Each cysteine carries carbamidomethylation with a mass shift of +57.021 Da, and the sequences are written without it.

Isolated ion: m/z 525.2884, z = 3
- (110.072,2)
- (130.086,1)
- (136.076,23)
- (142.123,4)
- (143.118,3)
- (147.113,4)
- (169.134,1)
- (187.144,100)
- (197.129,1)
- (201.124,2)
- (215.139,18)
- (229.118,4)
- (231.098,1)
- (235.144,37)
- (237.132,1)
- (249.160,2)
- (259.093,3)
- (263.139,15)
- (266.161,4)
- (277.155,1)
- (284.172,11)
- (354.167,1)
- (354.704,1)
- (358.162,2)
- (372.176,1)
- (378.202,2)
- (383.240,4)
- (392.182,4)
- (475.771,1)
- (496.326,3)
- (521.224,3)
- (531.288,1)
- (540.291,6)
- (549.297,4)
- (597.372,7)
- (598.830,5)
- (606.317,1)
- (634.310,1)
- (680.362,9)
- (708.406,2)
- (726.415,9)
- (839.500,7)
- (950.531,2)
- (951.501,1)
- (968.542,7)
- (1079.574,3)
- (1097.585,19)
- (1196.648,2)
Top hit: TIYVEELETLVHK, probability 99%
Formula: C72H116N16O23
Intensity explained: 96%
Backbone bonds with an ion: 11 of 12
Residues whose order the peaks leave open: T1-I2
Peak labels:
- 110.072: imm H
- 130.086: y1-NH3
- 136.076: imm Y
- 147.113: y1
- 187.144: a2
- 197.129: b2-H2O
- 201.124: internal-VE-CO
- 215.139: b2
- 229.118: internal-VE
- 231.098: internal-ET
- 235.144: internal-YV-CO
- 249.160: internal-IY-CO
- 259.093: internal-EE
- 263.139: internal-YV
- 266.161: y2-H2O
- 277.155: internal-IY
- 284.172: y2
- 354.167: internal-EEL-H2O
- 354.704: y6-H2O++
- 358.162: internal-VEE
- 372.176: internal-EEL
- 378.202: b3
- 383.240: y3
- 392.182: internal-YVE
- 475.771: y8-H2O++
- 496.326: y4
- 521.224: internal-YVEE
- 540.291: y9-H2O++
- 549.297: y9++
- 597.372: y5
- 598.830: y10++
- 606.317: b5
- 680.362: y11++
- 708.406: y6-H2O
- 726.415: y6
- 839.500: y7
- 950.531: y8-H2O
- 968.542: y8
- 1079.574: y9-H2O
- 1097.585: y9
- 1196.648: y10

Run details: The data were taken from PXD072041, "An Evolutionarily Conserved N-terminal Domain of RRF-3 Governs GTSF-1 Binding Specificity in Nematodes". The study's record names Caenorhabditis briggsae and Pristionchus pacificus. Sample details: material: whole animals (gravid adults); genotype: wild type; treatment: IgG control (rabbit IgG); time: adult; extract: immunoprecipitation. Cleaved with trypsin. Peptides were fragmented with HCD and the spectra were recorded on Q Exactive Plus.